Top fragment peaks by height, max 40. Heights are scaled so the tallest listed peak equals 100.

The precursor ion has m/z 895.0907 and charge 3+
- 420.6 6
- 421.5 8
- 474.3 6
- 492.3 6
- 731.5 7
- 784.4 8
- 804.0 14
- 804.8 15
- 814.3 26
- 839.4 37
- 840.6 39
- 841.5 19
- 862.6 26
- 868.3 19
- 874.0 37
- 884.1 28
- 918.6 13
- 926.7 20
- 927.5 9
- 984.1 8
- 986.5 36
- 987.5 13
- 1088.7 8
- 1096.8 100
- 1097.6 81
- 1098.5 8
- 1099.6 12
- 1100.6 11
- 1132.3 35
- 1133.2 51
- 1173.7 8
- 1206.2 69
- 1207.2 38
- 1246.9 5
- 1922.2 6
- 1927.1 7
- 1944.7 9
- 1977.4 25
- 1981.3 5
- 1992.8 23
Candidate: AW[Dioxidation]MAPQDQPHENFIFPEEVLPR
Conf.: 70%
Other possibilities: AWM[Dioxidation]APQDQPHENFIFPEEVLPR (confidence 15%)
The fragments leave the site open.
Protein's organism: Synechocystis sp.; Measured neutral mass: 2682.250 Da
Peak identities for the leading candidate: 420.6: y7 2+, 474.3: b4-H2O, 492.3: b4, 731.5: y18 3+, 804.8: y13-H2O 2+, 814.3: b7-H2O or y13 2+, 839.4: y7, 840.6: b14-H2O 2+, 862.6: y14 2+, 926.7: y15 2+, 984.1: y16 2+, 986.5: y8, 987.5: y8 iso1, 1096.8: y18 2+, 1099.6: y9, 1132.3: y19 2+, 1206.2: b20 2+, 1246.9: y10

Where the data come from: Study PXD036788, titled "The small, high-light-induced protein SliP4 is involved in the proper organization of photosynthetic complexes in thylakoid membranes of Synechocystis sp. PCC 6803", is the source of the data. The material is from Synechocystis sp. PCC 6803. Cleavage enzyme: trypsin. For these measurements the instrument was LTQ Orbitrap Velos. Fragment m/z values are accurate only to about 0.5.